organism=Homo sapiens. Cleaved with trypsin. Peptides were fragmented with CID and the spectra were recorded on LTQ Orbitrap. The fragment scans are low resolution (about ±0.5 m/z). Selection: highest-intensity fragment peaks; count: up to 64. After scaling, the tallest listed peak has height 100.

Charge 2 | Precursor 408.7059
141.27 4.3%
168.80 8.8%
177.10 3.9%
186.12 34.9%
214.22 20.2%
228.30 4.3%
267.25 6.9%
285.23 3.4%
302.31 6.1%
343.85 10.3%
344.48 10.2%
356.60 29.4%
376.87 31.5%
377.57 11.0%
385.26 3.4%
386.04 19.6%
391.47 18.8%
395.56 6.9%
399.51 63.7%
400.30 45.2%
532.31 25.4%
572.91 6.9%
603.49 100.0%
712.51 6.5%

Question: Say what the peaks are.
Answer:
ion	m/z
y4+	532.31
y5+	603.49
y5++	302.31
b2+	214.22
b3+	285.23
b3-H2O+	267.25
a2+	186.12
precursor-H2O++	399.51

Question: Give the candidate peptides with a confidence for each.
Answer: NVAHM[+15.9949]TK [90%]